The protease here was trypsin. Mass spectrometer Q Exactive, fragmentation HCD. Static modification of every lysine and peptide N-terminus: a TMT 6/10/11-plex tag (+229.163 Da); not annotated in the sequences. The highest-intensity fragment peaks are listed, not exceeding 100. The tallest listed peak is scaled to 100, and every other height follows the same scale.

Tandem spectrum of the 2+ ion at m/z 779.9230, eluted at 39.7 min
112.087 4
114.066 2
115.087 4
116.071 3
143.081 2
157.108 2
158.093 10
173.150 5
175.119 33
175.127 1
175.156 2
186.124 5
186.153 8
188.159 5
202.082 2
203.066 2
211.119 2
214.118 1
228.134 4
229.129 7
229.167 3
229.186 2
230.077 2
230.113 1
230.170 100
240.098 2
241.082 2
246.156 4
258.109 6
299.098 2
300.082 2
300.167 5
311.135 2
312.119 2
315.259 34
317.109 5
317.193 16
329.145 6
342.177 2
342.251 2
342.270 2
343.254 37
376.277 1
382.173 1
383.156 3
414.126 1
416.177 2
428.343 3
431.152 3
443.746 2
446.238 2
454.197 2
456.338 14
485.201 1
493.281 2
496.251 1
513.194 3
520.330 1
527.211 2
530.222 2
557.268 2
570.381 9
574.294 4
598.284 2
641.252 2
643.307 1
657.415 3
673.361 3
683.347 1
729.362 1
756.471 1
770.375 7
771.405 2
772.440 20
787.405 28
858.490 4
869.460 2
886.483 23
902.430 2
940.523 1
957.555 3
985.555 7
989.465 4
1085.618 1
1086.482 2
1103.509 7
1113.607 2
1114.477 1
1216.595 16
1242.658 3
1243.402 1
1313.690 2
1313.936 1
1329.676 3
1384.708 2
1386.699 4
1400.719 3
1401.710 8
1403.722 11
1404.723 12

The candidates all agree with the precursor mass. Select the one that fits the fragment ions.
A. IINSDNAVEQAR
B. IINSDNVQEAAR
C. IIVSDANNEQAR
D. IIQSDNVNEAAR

Candidate B. Totals of matched b and y ions: 16 for A, 21 for B, 8 for C and 12 for D.

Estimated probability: 0.99
Matched peaks: 175.119 y1; 246.156 y2; 317.193 y3; 446.238 y4; 574.294 y5; 673.361 y6; 787.405 y7; 902.430 y8; 989.465 y9; 1103.509 y10; 1216.595 y11; 343.254 b1; 456.338 b2; 570.381 b3; 657.415 b4; 772.440 b5; 886.483 b6; 985.555 b7; 1113.607 b8; 1242.658 b9; 1313.690 b10; 157.108 y1-H2O; 158.093 y1-NH3; 229.129 y2-NH3; 300.167 y3-NH3; 557.268 y5-NH3; 770.375 y7-NH3; 1086.482 y10-NH3; 869.460 b6-NH3; 315.259 a1; 428.343 a2; 858.490 a6; 957.555 a7; 1085.618 a8; 771.405 precursor-NH3++; 115.087 internal AA-CO; 143.081 internal AA; 186.124 internal NV-CO; 202.082 internal NS; 203.066 internal SD; 214.118 internal NV; 228.134 internal IN; 230.077 internal DN; 230.113 internal QE-CO; 240.098 internal QE-H2O; 258.109 internal QE; 299.098 internal NSD-H2O; 317.109 internal NSD; 329.145 internal DNV; 342.177 internal NVQ; 416.177 internal SDNV; 431.152 internal NSDN; 112.087 imm R-NH3; 230.170 cleaved tag